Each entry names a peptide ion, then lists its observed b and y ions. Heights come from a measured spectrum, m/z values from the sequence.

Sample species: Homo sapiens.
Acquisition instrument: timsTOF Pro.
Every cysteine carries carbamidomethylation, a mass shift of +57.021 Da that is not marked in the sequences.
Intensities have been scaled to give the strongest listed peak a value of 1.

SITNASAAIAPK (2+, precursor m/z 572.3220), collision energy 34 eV
943.5208|0.82 = y10
842.4730|0.32 = y9
728.4301|0.72 = y8
657.3930|1.00 = y7
499.3239|0.38 = y5
428.2867|0.79 = y4
244.1656|0.51 = y2

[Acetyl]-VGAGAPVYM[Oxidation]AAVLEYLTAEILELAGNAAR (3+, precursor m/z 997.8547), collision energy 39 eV
1328.7168|0.33 = y13
1156.6321|0.37 = y11
1027.5895|0.20 = y10
975.4604|0.71 = b10
914.5054|0.49 = y9
801.4213|0.99 = y8
672.3787|0.40 = y7
559.2947|0.65 = y6
488.2576|1.00 = y5
317.1932|0.59 = y3
246.1561|0.44 = y2

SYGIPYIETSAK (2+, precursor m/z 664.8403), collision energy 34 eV
1078.5779|0.97 = y10
1021.5565|0.09 = y9
908.4724|0.43 = y8
811.4196|0.32 = y7
648.3563|0.50 = y6
535.2722|1.00 = y5
518.2609|0.67 = b5
308.1241|0.90 = b3

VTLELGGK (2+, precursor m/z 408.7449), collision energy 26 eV
717.4141|0.96 = y7
616.3665|1.00 = y6
556.3341|0.09 = b5
503.2824|0.79 = y5
443.2500|0.05 = b4
374.2398|0.63 = y4
314.2074|0.06 = b3
261.1557|0.43 = y3
204.1343|0.09 = y2

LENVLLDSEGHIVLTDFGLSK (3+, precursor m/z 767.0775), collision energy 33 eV
1286.7103|0.16 = y12
1093.5706|0.50 = y20 2+
1092.6299|0.44 = y10
1029.0493|0.43 = y19 2+
979.5459|0.37 = y9
972.0278|0.37 = y18 2+
922.4937|0.83 = y17 2+
880.4775|0.27 = y8
865.9516|1.00 = y16 2+
809.4096|0.26 = y15 2+
797.4404|0.40 = b7
767.3934|0.41 = y7
751.8961|0.33 = y14 2+
708.3801|0.42 = y13 2+
682.4134|0.72 = b6
666.3457|0.15 = y6
643.8588|0.32 = y12 2+
569.3293|0.30 = b5
551.3188|0.43 = y5
456.2453|0.49 = b4
404.2504|0.35 = y4
357.1768|0.40 = b3
243.1339|0.69 = b2

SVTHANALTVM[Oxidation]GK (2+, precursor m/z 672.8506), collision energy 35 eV
1158.5936|0.24 = y11
1141.5670|0.16 = b11
1057.5459|0.30 = y10
994.5316|0.31 = b10
920.4870|0.31 = y9
895.4632|0.37 = b9
849.4499|1.00 = y8
794.4155|0.17 = b8
735.4069|0.39 = y7
681.3315|0.55 = b7
664.3698|0.26 = y6
610.2944|0.39 = b6
551.2858|0.25 = y5
496.2514|0.59 = b5
425.2143|0.43 = b4
351.1697|0.29 = y3

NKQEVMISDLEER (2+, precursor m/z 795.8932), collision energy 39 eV
1348.6414|0.21 = y11
1220.5828|0.67 = y10
1091.5402|0.44 = y9
1045.4983|0.30 = b9
992.4717|0.89 = y8
861.4312|0.74 = y7
843.4393|0.53 = b7
748.3472|0.59 = y6
599.3148|0.97 = b5
546.2882|0.98 = y4
500.2463|1.00 = b4
433.2041|0.79 = y3
371.2037|0.50 = b3

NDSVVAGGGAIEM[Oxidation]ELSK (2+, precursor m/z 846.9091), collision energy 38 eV
1277.6406|0.27 = y13
1178.5721|0.54 = y12
1107.5350|0.83 = y11
1070.5112|0.42 = b12
1050.5135|0.79 = y10
993.4921|0.92 = y9
936.4706|0.81 = y8
757.3475|0.30 = b9
752.3495|0.08 = y6
643.3046|0.55 = b7
586.2831|1.00 = b6
515.2460|0.95 = b5
416.1776|0.71 = b4
317.1092|0.77 = b3
230.0771|0.98 = b2

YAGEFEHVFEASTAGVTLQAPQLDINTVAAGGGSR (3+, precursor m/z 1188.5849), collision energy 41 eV
1695.3179|0.36 = b34 2+
1539.6750|0.25 = b14
1526.7921|0.23 = y16
1455.7550|0.43 = y15
1395.1744|0.49 = b26 2+
1367.5902|0.44 = b12
1338.1531|0.38 = b25 2+
1230.6437|0.38 = y13
1224.0975|0.21 = b23 2+
1167.5555|0.44 = b22 2+
1117.5596|0.28 = y12
1080.4785|0.22 = b9
1054.9999|1.00 = b20 2+
1019.4813|0.42 = b19 2+
1002.5327|0.43 = y11
934.9949|0.62 = y19 2+
933.4101|0.36 = b8
898.9099|0.50 = b17 2+
889.4486|0.43 = y10
884.4710|0.70 = y18 2+
848.3861|0.44 = b16 2+
834.3417|0.17 = b7
827.9290|0.90 = y17 2+
798.8519|0.48 = b15 2+
775.4057|0.61 = y9
763.8997|0.40 = y16 2+
728.3812|0.68 = y15 2+
674.3580|0.48 = y8
575.2896|0.30 = y7
504.2525|0.44 = y6
433.2154|0.60 = y5
421.1718|0.45 = b4
376.1939|0.42 = y4
262.1510|0.59 = y2

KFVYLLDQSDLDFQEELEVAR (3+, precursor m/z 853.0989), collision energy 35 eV
1437.7261|0.41 = b12
973.4949|0.46 = y8
845.4363|0.76 = y7
719.3666|0.78 = b12 2+
716.3937|0.56 = y6
661.8531|0.95 = b11 2+
651.3865|0.62 = b5
587.3511|0.61 = y5
345.2245|1.00 = y3
246.1561|0.83 = y2

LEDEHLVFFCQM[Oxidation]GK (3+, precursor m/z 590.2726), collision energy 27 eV
1145.5482|0.06 = y9
1032.4641|0.38 = y8
983.4833|0.52 = b8
933.3958|0.55 = y7
836.4149|0.37 = b7
828.3633|0.64 = y13 2+
786.3273|1.00 = y6
763.8420|0.57 = y12 2+
737.3464|0.57 = b6
706.3285|0.56 = y11 2+
641.8072|0.92 = y10 2+
639.2589|0.72 = y5
624.2624|0.55 = b5
492.2453|0.79 = b8 2+
393.6673|0.68 = y6 2+
243.1339|0.55 = b2

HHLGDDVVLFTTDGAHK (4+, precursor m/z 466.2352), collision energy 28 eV
989.5051|0.49 = y9
986.5054|0.16 = b9
876.4210|0.25 = y8
873.4213|0.52 = b8
858.4105|0.25 = b16 2+
774.3529|0.71 = b7
729.3526|0.44 = y7
675.2845|1.00 = b6
628.3049|0.62 = y6
560.2576|0.53 = b5
527.2573|0.47 = y5
495.2562|0.53 = y9 2+
445.2306|0.18 = b4
437.2143|0.64 = b8 2+
412.2303|0.36 = y4
388.2092|0.48 = b3
387.6801|0.66 = b7 2+
338.1459|0.67 = b6 2+
284.1717|0.62 = y2
275.1251|0.52 = b2

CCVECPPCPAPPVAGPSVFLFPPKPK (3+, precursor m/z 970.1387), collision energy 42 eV
1384.7987|0.14 = y13
1313.7616|0.26 = y12
1231.4363|0.62 = b10
1100.6030|0.45 = y21 2+
1063.3464|0.70 = b8
1052.0767|0.42 = y20 2+
973.5870|0.35 = y8
923.5349|0.31 = y18 2+
839.4900|1.00 = y16 2+
806.2630|0.15 = b6
790.9636|0.77 = y15 2+
713.4344|0.31 = y6
709.2102|0.40 = b5
566.3661|0.30 = y5
549.1796|0.43 = b4
420.1370|0.72 = b3

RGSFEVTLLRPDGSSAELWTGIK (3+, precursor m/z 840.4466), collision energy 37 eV
1148.5946|0.42 = y11
1130.5715|0.62 = b21 2+
1051.5369|0.95 = b19 2+
972.0334|0.55 = y18 2+
958.4973|0.48 = b18 2+
917.5091|0.19 = y8
901.9552|0.87 = b17 2+
837.4339|0.44 = b16 2+
717.4294|0.43 = y6
686.3726|0.67 = b12 2+
680.8408|1.00 = y13 2+
676.3413|0.49 = b6
580.3328|0.67 = b10 2+
577.2729|0.56 = b5
418.2660|0.47 = y4